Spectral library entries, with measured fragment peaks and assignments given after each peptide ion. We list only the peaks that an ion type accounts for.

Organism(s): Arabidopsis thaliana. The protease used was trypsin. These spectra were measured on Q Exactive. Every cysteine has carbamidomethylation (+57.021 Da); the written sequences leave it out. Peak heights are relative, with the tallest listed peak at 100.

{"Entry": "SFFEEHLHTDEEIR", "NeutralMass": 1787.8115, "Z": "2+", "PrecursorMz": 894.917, "ms2": [[899.427,100,"y7"],[1012.511,48,"y8"],[288.205,45,"y2"],[1149.572,32,"y9"],[777.322,32,"b6"],[762.366,31,"y6"],[546.291,30,"y4"],[120.082,28,"imm. F"],[890.410,24,"b7"],[235.109,24,"b2"],[207.114,23,"a2"],[175.120,21,"y1"],[885.912,20,"prec-H2O 2+"],[749.324,18,"a6"],[777.875,18,"y12 2+"],[1278.623,15,"y10"],[575.290,14,"y9 2+"],[1028.470,13,"b8 13C"],[277.120,12,"internal FE"],[1027.462,12,"b8"],[382.178,10,"b3"],[661.314,10,"y5"],[1407.643,10,"y11"],[267.109,8,"internal EH"],[417.246,8,"y3"],[1501.619,8,"b12"],[881.409,8,"y7-H2O"],[639.808,7,"y10 2+"],[999.475,7,"a8"],[251.152,5,"internal HL"],[223.156,5,"internal HL-CO"],[1260.599,4,"y10-H2O"],[759.314,4,"b6-H2O"],[406.163,4,"internal FEE"]]}
Probability: 99%